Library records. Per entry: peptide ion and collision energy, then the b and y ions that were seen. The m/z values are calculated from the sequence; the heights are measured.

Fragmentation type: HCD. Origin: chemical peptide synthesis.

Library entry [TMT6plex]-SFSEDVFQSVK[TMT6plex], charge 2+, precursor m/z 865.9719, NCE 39
<pre>
317.202[3000] "b1"
376.276[5801] "y1"
464.271[1500] "b2"
475.344[1899] "y2"
551.303[1200] "b3"
562.376[3301] "y3"
634.340[200] "y9(2+)"
680.345[1500] "b4"
690.435[1600] "y4"
795.372[10000] "b5"
837.503[2200] "y5"
894.441[3401] "b6"
936.572[1801] "y6"
1041.509[1700] "b7"
1051.599[700] "y7"
1169.568[1500] "b8"
1180.641[300] "y8"
1256.600[700] "b9"
1267.673[600] "y9"
1355.668[200] "b10"
1414.742[400] "y10"
</pre>

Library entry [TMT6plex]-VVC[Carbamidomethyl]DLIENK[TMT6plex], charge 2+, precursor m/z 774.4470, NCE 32
<pre>
329.239[9702] "b1"
376.276[3101] "y1"
428.307[4800] "b2"
490.319[5400] "y2"
588.338[1600] "b3"
619.361[5498] "y3"
703.365[10000] "b4"
732.445[2800] "y4"
816.449[4600] "b5"
845.529[6001] "y5"
929.533[3899] "b6"
960.556[2000] "y6"
1058.575[3301] "b7"
1120.587[4900] "y7"
1172.618[1300] "b8"
1219.655[6499] "y8"
</pre>

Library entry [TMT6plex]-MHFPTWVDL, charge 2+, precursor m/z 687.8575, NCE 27
<pre>
132.102[400] "y1"
247.129[700] "y2"
422.223[1899] "b5(2+)"
498.270[1200] "b2"
515.263[6899] "b6(2+)"
532.277[600] "y4"
564.797[5098] "b7(2+)"
622.310[10000] "b8(2+)"
645.338[3401] "b3"
730.377[1500] "y6"
843.438[1400] "b5"
877.445[500] "y7"
1029.518[1000] "b6"
1128.586[500] "b7"
</pre>

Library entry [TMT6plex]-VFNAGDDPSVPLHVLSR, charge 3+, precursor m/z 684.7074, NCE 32
<pre>
175.119[500] "y1"
262.151[400] "y2"
306.185[1600] "y5(2+)"
329.239[900] "b1"
362.727[300] "y6(2+)"
375.235[800] "y3"
411.253[3101] "y7(2+)"
460.787[500] "y8(2+)"
474.303[1100] "y4"
476.307[800] "b2"
504.303[100] "y9(2+)"
552.830[1100] "y10(2+)"
590.350[1600] "b3"
610.343[200] "y11(2+)"
611.362[1700] "y5"
661.387[1200] "b4"
667.857[100] "y12(2+)"
718.409[500] "b5"
724.446[800] "y6"
821.499[10000] "y7"
833.435[1700] "b6"
920.568[600] "y8"
948.462[5898] "b7"
1007.600[600] "y9"
1104.652[600] "y10"
1132.547[1100] "b9"
1231.616[500] "b10"
</pre>